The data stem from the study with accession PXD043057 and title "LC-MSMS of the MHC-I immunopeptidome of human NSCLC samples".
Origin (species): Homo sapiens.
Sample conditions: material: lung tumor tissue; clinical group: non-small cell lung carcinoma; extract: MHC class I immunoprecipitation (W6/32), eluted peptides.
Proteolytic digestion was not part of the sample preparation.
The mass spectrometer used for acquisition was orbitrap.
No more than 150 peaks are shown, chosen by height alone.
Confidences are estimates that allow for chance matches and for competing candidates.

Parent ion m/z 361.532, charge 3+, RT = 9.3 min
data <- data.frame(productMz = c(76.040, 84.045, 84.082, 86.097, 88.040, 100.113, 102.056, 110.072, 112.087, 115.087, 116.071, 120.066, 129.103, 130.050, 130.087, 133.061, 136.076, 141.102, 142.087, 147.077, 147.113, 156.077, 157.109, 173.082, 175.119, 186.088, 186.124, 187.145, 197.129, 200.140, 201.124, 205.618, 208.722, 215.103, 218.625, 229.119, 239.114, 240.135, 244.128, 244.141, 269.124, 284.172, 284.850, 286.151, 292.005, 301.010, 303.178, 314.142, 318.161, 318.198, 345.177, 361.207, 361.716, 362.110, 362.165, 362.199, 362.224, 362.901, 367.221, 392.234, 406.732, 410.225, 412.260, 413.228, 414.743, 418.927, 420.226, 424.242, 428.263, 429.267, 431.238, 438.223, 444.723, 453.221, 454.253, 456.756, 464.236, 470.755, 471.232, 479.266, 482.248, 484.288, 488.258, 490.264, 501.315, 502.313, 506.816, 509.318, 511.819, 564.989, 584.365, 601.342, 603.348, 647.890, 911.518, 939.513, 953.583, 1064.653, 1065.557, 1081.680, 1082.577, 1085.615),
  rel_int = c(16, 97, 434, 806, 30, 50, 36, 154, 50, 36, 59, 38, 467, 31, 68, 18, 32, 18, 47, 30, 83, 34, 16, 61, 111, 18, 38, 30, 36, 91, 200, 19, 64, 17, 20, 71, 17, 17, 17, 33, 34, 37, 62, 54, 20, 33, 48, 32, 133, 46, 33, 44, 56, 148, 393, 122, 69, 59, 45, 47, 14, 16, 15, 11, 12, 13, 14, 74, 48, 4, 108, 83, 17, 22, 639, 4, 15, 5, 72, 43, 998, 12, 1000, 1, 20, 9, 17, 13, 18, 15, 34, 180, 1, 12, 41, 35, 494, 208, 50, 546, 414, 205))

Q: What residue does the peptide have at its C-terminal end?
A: Arginine (R)

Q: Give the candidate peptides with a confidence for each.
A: SRTHIGQQR [99%]

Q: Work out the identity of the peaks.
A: y4 488.258 | b4 482.248 | Imm-L/I 86.097 | a4 454.253 | precursor 1082.577 | y5 601.342 | Imm-H 110.072 | y1 175.119 | y3 431.238 | Imm-Q-NH3 84.045 | y4-NH3 471.232 | y2-NH3 286.151 | Imm-R-NH3 112.087 | y2 303.178 | b2 244.141 | y1-H2O 157.109 | b4-H2O 464.236 | y7 2+ 420.226 | y3-H2O 413.228